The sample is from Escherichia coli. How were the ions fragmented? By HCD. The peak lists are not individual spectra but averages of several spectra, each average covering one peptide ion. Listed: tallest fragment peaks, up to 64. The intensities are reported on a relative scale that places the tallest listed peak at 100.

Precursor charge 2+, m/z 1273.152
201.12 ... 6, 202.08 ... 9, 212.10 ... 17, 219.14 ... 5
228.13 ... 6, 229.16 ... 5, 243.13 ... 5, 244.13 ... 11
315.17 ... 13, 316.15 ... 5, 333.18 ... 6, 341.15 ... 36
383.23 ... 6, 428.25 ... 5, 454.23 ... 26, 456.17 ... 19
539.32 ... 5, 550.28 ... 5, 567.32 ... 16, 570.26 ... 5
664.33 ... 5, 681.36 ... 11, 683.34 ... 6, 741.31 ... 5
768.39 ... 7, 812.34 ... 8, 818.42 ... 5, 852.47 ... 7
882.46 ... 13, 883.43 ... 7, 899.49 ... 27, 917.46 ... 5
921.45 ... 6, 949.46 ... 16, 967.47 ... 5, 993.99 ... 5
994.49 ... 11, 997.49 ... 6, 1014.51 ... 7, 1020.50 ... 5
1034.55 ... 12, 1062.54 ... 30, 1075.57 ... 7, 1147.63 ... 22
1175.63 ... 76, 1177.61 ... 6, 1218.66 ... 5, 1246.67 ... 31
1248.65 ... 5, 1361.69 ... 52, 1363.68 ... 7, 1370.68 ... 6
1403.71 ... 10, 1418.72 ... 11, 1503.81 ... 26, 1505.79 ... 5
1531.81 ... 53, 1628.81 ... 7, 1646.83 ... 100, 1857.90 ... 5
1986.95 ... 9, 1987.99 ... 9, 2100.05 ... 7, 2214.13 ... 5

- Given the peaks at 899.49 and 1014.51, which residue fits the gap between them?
  The gap comes to 115.02. The residue that fits is aspartate (D), residue mass 115.03.

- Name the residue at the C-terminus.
  Leucine or isoleucine, L/I.

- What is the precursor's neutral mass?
  2544.289 Da, from (m/z − 1.00728) × 2.

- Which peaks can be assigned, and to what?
  219.14 (y2); 333.18 (y3); 899.49 (y8); 1014.51 (y9); 1370.68 (y13); 818.42 (b6); 949.46 (b7); 1062.54 (b8); 1175.63 (b9); 1246.67 (b10); 1361.69 (b11); 681.36 (b11^2+); 1418.72 (b12); 1531.81 (b13); 1646.83 (b14); 1986.95 (b17); 993.99 (b17^2+); 2100.05 (b18); 201.12 (y2-18); 315.17 (y3-18); 316.15 (y3-17); 428.25 (y4-18); 882.46 (y8-17); 997.49 (y9-17); 1628.81 (b14-18); 921.45 (a7); 1034.55 (a8); 1147.63 (a9); 1218.66 (a10); 1503.81 (a13); 202.08 (internal NS); 212.10 (internal PN); 228.13 (internal LN); 243.13 (internal EL); 341.15 (internal PNE); 454.23 (internal PNEL); 456.17 (internal DPNE); 567.32 (internal PNELL); 994.49 (b17^2+ iso1); 1987.99 (b17 iso1)

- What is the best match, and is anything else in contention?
  LQQYREMLIADGIDPNELLNSL (99%)

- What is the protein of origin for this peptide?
  DNA-binding protein H-NS (hns, P0ACF8), residues 58 to 79.